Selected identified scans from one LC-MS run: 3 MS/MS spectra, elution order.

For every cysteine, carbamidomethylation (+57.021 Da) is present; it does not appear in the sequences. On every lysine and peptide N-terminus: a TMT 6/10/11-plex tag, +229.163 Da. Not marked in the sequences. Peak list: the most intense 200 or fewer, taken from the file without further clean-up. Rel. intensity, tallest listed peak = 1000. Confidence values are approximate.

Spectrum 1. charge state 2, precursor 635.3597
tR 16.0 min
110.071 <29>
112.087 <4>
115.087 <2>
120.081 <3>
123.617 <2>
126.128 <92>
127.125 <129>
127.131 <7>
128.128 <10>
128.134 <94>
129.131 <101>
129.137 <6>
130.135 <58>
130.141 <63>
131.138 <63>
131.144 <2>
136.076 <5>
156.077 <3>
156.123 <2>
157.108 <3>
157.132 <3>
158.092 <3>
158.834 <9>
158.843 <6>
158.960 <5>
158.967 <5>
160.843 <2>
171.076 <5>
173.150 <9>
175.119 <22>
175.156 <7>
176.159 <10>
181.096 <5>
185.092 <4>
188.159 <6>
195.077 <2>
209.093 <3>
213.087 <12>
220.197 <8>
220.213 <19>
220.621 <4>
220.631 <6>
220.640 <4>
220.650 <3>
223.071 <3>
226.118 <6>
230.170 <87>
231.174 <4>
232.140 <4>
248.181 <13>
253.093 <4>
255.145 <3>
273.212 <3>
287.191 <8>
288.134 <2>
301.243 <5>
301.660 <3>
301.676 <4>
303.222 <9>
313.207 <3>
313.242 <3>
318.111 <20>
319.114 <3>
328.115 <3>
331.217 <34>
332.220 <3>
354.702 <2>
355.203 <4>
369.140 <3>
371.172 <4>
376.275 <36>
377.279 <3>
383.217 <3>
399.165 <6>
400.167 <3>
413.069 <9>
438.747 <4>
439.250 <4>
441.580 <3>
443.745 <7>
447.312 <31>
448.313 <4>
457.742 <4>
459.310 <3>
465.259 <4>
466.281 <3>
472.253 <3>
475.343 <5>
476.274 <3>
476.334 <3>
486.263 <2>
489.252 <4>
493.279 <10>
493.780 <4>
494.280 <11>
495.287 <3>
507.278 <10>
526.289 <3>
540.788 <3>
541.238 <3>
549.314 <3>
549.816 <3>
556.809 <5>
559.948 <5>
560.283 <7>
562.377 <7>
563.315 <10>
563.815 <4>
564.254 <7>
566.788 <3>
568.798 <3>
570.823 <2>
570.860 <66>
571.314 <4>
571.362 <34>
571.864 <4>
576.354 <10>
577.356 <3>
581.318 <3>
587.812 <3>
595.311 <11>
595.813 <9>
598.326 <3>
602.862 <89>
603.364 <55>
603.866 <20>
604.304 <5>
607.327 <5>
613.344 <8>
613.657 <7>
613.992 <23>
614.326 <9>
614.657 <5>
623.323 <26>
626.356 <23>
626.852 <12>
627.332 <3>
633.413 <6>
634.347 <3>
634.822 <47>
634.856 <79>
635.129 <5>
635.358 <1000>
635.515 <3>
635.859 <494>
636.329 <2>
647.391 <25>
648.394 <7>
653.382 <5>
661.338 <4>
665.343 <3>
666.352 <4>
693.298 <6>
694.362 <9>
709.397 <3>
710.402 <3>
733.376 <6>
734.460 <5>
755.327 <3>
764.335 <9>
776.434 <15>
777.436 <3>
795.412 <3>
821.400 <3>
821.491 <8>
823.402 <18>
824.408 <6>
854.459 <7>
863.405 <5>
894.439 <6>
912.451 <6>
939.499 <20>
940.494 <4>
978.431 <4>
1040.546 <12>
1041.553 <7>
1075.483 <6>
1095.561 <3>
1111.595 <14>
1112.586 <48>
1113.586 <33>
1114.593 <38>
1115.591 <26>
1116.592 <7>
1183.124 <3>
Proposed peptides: {"TYEAEAK": "99%"}
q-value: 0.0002 | Source protein: Uncharacterized protein (DQK91_13835, A0A6P1ZE94) | Location: 20-26 | Stretches of unproven order: none
Fragment assignments: 635.358 -> precursor++; 635.859 -> precursor++ isotope; 127.125 -> reporter ion; 129.131 -> reporter ion; 128.134 -> reporter ion; 126.128 -> reporter ion; 230.170 -> intact tag; 131.138 -> reporter ion; 130.141 -> reporter ion; 130.135 -> reporter ion; 376.275 -> y(1); 331.217 -> b(1); 447.312 -> y(2); 623.323 -> b(3); 647.391 -> y(4); 626.356 -> precursor-H2O++; 939.499 -> y(6); 823.402 -> b(5); 776.434 -> y(5); 494.280 -> b(2); 576.354 -> y(3); 128.128 -> reporter ion; 303.222 -> a(1); 694.362 -> b(4); 127.131 -> reporter ion; 648.394 -> y(4) isotope; 894.439 -> b(6); 129.137 -> reporter ion; 824.408 -> b(5) isotope; 136.076 -> imm(Y); 940.494 -> y(6) isotope; 231.174 -> intact tag isotope; 448.313 -> y(2) isotope; 777.436 -> y(5) isotope; 377.279 -> y(1) isotope; 795.412 -> a(5); 476.274 -> b(2)-H2O; 495.287 -> b(2) isotope; 466.281 -> a(2); 577.356 -> y(3) isotope; 332.220 -> b(1) isotope; 131.144 -> reporter ion

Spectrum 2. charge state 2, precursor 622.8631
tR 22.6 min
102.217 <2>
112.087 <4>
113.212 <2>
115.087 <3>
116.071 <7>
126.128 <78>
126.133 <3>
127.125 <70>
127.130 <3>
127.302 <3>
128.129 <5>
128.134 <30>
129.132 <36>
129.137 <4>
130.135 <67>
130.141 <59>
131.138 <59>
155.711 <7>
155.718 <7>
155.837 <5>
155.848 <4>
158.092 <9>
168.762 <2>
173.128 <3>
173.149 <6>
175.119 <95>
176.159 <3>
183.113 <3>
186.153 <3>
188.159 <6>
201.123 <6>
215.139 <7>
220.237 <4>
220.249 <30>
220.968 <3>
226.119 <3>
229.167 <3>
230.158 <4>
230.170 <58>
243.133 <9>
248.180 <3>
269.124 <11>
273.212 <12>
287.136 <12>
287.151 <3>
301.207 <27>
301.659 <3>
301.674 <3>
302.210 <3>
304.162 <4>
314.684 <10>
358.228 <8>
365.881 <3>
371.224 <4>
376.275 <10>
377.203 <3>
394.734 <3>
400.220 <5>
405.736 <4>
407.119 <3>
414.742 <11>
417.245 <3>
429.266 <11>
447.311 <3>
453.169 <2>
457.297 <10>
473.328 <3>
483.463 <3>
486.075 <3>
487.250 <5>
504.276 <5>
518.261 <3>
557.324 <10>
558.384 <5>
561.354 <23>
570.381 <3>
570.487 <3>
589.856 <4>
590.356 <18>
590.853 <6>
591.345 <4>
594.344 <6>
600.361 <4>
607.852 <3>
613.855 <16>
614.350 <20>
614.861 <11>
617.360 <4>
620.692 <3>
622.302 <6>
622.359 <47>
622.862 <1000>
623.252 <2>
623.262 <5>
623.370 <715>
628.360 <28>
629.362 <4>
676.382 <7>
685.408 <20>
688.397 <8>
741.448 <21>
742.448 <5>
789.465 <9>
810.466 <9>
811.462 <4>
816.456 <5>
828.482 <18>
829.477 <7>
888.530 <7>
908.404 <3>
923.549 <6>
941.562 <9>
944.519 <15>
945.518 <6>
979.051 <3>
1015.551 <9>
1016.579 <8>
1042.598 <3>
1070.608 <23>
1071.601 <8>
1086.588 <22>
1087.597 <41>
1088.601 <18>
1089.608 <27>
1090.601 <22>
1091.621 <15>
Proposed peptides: {"AQQALSLER": "99%"}
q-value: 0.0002 | Stretches of unproven order: none
Fragment assignments: 622.862 -> precursor++; 175.119 -> y(1); 126.128 -> reporter ion; 127.125 -> reporter ion; 130.135 -> reporter ion; 130.141 -> reporter ion; 131.138 -> reporter ion; 230.170 -> intact tag; 129.132 -> reporter ion; 128.134 -> reporter ion; 628.360 -> b(4); 301.207 -> b(1); 1070.608 -> b(8); 741.448 -> b(5); 614.350 -> precursor-NH3++; 828.482 -> b(6); 613.855 -> precursor-H2O++; 944.519 -> y(8); 287.136 -> y(2)-NH3; 273.212 -> a(1); 429.266 -> b(2); 557.324 -> b(3); 810.466 -> b(6)-H2O; 158.092 -> y(1)-NH3; 243.133 -> internal LE; 941.562 -> b(7); 1071.601 -> b(8) isotope; 688.397 -> y(6); 215.139 -> internal LE-CO; 923.549 -> b(7)-H2O; 945.518 -> y(8) isotope; 201.123 -> internal LS; 400.220 -> y(3)-NH3; 816.456 -> y(7); 742.448 -> b(5) isotope; 504.276 -> y(4); 487.250 -> y(4)-NH3; 128.129 -> reporter ion; 617.360 -> y(5); 112.087 -> imm(R-NH3); 129.137 -> reporter ion; 811.462 -> b(6)-H2O isotope; 304.162 -> y(2); 629.362 -> b(4) isotope; 127.130 -> reporter ion; 302.210 -> b(1) isotope; 417.245 -> y(3); 183.113 -> internal LS-H2O; 126.133 -> reporter ion; 173.128 -> internal LS-CO
Likely also present: GAVLDNAK (2+, m/z 623.38): 358.228 -> b(2); 376.275 -> y(1); 447.311 -> y(2); 457.297 -> b(3); 561.354 -> y(3); 570.381 -> b(4); 676.382 -> y(4); 685.408 -> b(5); 789.465 -> y(5); 888.530 -> y(6)

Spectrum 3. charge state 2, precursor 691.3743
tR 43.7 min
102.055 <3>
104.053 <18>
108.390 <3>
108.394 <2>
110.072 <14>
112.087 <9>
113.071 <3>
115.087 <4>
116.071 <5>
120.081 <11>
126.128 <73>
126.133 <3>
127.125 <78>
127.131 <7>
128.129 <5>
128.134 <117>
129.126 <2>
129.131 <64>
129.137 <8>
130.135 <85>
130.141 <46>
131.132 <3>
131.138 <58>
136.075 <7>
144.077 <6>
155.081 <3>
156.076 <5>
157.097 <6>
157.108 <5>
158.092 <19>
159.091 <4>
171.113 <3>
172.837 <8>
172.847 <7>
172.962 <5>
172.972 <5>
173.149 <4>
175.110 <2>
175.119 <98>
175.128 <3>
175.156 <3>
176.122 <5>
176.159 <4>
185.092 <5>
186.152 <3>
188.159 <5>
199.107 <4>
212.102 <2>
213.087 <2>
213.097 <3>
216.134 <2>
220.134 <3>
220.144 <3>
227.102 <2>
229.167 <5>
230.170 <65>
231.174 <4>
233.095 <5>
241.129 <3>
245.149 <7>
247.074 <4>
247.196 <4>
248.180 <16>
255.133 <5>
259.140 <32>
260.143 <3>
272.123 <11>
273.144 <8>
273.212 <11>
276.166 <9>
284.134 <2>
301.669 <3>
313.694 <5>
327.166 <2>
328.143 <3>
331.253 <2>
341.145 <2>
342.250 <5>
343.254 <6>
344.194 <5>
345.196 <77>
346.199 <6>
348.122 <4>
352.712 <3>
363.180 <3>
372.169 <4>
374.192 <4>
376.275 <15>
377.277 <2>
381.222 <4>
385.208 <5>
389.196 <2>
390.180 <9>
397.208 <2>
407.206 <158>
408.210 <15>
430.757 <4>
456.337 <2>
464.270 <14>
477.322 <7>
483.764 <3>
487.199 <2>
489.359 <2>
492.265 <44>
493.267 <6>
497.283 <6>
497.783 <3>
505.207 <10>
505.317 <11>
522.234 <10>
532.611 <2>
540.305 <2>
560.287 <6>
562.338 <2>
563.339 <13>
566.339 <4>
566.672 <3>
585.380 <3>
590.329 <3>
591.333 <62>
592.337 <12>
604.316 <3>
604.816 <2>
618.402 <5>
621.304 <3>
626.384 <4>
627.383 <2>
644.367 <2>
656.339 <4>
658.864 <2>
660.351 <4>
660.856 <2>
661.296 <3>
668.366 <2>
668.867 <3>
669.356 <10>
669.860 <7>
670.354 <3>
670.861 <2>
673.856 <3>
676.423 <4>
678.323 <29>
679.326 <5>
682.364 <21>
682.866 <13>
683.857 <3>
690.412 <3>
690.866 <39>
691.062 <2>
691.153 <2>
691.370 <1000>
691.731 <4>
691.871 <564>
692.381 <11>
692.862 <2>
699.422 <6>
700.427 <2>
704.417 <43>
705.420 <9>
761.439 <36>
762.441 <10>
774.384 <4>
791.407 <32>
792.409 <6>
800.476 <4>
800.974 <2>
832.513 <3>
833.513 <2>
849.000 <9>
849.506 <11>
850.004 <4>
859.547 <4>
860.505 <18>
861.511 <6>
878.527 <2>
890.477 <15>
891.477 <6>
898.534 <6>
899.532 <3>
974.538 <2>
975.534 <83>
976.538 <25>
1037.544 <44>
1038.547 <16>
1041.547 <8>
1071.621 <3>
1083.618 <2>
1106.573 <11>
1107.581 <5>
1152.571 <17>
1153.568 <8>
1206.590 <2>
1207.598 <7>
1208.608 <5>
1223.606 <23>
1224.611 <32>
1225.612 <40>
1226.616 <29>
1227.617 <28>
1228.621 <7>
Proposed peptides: {"DFVLGVDMTR": "99%"}
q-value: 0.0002 | Source protein: Protein GrpE (grpE, A0A6P1ZE22) | Location: 116-125 | Stretches of unproven order: none
Fragment assignments: 691.370 -> precursor++; 691.871 -> precursor++ isotope; 407.206 -> y(3); 128.134 -> reporter ion; 175.119 -> y(1); 130.135 -> reporter ion; 975.534 -> b(7); 127.125 -> reporter ion; 345.196 -> b(1); 126.128 -> reporter ion; 230.170 -> intact tag; 129.131 -> reporter ion; 591.333 -> b(3); 131.138 -> reporter ion; 130.141 -> reporter ion; 492.265 -> b(2); 1037.544 -> y(9); 704.417 -> b(4); 761.439 -> b(5); 791.407 -> y(7); 259.140 -> y(2)-NH3; 678.323 -> y(6); 976.538 -> b(7) isotope; 682.364 -> precursor-H2O++; 158.092 -> y(1)-NH3; 104.053 -> imm(M); 860.505 -> b(6); 1038.547 -> y(9) isotope; 408.210 -> y(3) isotope; 890.477 -> y(8); 464.270 -> a(2); 563.339 -> a(3); 682.866 -> precursor-H2O++ isotope; 592.337 -> b(3) isotope; 272.123 -> internal GVD; 1106.573 -> b(8); 120.081 -> imm(F); 505.207 -> y(4)-NH3; 522.234 -> y(4); 762.441 -> b(5) isotope; 112.087 -> imm(R-NH3); 390.180 -> y(3)-NH3; 705.420 -> b(4) isotope; 276.166 -> y(2); 129.137 -> reporter ion; 127.131 -> reporter ion; 861.511 -> b(6) isotope; 792.409 -> y(7) isotope; 157.097 -> internal GV; 493.267 -> b(2) isotope; 891.477 -> y(8) isotope; 346.199 -> b(1) isotope; 385.208 -> internal LGVD; 233.095 -> internal MT; 176.122 -> y(1) isotope; 128.129 -> reporter ion; 1107.581 -> b(8) isotope; 679.326 -> y(6) isotope; 157.108 -> y(1)-H2O; 676.423 -> a(4); 348.122 -> internal DMT; 247.074 -> internal DM; 231.174 -> intact tag isotope; 774.384 -> y(7)-NH3; 661.296 -> y(6)-NH3; 260.143 -> y(2)-NH3 isotope; 126.133 -> reporter ion; 832.513 -> a(6); 171.113 -> internal LG; 621.304 -> y(5); 131.132 -> reporter ion; 389.196 -> y(3)-H2O; 129.126 -> reporter ion; 833.513 -> a(6) isotope

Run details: Organism(s): Oceanidesulfovibrio marinus. The digest was prepared with trypsin. Setup: Q Exactive Plus, HCD.